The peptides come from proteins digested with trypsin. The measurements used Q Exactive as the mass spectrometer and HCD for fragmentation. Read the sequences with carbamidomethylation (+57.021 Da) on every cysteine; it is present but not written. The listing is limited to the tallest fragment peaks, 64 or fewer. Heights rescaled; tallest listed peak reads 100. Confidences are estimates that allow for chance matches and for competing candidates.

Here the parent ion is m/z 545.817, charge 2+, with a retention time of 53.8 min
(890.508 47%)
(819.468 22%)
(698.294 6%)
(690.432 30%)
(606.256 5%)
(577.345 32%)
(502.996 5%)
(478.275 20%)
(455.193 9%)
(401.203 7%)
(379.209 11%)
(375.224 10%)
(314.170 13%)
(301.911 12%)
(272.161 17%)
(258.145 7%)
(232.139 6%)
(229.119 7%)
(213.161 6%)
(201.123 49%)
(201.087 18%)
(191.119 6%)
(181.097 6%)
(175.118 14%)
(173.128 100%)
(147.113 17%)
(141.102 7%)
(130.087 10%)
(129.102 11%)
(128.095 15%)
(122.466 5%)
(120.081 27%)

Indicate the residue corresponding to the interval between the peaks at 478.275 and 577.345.
The spacing comes out at 99.070. That corresponds to valine (V), residue mass 99.068.

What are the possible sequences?
SLAELVVFGR (high)

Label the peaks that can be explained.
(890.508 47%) y8
(819.468 22%) y7
(698.294 6%) n/a
(690.432 30%) y6
(606.256 5%) n/a
(577.345 32%) y5
(502.996 5%) n/a
(478.275 20%) y4
(455.193 9%) n/a
(401.203 7%) b4
(379.209 11%) y3
(375.224 10%) n/a
(314.170 13%) internal LAE
(301.911 12%) n/a
(272.161 17%) b3
(258.145 7%) n/a
(232.139 6%) y2
(229.119 7%) n/a
(213.161 6%) internal LV
(201.123 49%) b2
(201.087 18%) internal AE
(191.119 6%) n/a
(181.097 6%) n/a
(175.118 14%) y1
(173.128 100%) a2
(147.113 17%) n/a
(141.102 7%) n/a
(130.087 10%) n/a
(129.102 11%) n/a
(128.095 15%) n/a
(122.466 5%) n/a
(120.081 27%) immonium F

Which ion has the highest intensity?
That peak, m/z 173.128, is a2: the first 2 residues (SL), charge 1+, minus CO.

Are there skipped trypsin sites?
It has none.